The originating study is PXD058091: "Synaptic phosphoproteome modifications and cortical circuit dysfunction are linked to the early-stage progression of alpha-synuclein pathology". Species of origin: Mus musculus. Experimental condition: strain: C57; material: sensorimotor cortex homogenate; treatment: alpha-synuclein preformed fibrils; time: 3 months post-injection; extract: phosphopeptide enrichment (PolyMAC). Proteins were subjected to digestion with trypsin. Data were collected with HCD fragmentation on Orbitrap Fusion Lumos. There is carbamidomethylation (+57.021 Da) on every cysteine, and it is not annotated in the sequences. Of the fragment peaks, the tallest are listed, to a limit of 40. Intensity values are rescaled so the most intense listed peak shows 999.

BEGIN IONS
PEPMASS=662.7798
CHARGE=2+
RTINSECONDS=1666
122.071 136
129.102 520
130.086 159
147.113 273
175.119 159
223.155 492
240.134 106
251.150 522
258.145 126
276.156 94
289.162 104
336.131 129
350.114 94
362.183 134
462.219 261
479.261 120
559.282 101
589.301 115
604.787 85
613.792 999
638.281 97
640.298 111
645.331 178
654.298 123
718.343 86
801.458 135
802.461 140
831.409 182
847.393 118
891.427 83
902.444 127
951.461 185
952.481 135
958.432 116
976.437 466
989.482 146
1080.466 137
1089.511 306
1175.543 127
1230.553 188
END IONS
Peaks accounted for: precursor-H3PO4++ 613.792, b2+ 251.150, y1-H2O+ 129.102, a2+ 223.155, y8-H3PO4+ 976.437, y9-H3PO4+ 1089.511, y1+ 147.113, y1-NH3+ 130.086, b9-H3PO4+ 1080.466, b3-H2O+ 362.183, y2-H2O+ 258.145, y7-H3PO4+ 847.393, y5-H3PO4+ 589.301, b5+ 638.281, y2+ 276.156, y6-H3PO4+ 718.343
Peptide: HLEEEMS[Phospho]LEK
Posterior probability: 0.99
Modifications: phosphorylation on S7; Elemental formula: C52H86N13O23PS; Precursor error: +2.5 ppm; Cleavages seen: 4 of 9; Taxon: Mus musculus; Neutral mass: 1323.545 Da; Order taken from the database: H1-L2, M6-L8